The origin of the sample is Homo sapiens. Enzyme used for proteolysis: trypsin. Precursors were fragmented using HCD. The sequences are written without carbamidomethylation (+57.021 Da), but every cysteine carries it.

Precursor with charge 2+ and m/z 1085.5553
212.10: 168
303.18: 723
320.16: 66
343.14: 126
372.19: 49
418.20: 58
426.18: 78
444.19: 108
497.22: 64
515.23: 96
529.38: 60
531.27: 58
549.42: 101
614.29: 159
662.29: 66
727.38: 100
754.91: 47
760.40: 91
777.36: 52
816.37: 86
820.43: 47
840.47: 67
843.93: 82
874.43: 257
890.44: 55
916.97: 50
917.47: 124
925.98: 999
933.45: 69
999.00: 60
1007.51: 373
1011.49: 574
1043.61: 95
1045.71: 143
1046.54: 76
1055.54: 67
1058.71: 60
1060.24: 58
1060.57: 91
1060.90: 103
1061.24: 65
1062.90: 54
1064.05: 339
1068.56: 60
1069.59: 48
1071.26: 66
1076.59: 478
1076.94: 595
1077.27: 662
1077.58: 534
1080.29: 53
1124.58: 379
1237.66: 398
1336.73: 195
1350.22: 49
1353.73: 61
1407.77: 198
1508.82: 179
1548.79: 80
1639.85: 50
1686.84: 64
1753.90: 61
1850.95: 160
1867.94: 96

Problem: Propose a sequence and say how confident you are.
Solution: (carb)-LYPNMTAVLLHNTQLDQR (secure, 99%)

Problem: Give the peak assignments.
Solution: 303.18 [y2] | 418.20 [y3] | 760.40 [y6] | 874.43 [y7] | 1011.49 [y8] | 1124.58 [y9] | 1237.66 [y10] | 1336.73 [y11] | 1407.77 [y12] | 1508.82 [y13] | 754.91 [y13(2+)] | 1753.90 [y15] | 1850.95 [y16] | 925.98 [y16(2+)] | 1007.51 [y17(2+)] | 320.16 [b2] | 662.29 [b5] | 933.45 [b8] | 1046.54 [b9] | 1867.94 [b16] | 916.97 [y16-H2O(2+)] | 917.47 [y16-NH3(2+)] | 999.00 [y17-NH3(2+)] | 816.37 [b7-H2O] | 212.10 [PN internal] | 343.14 [PNM internal] | 444.19 [PNMT internal] | 515.23 [PNMTA internal] | 614.29 [PNMTAV internal]

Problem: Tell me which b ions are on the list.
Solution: b2, b5, b8, b9 and b16.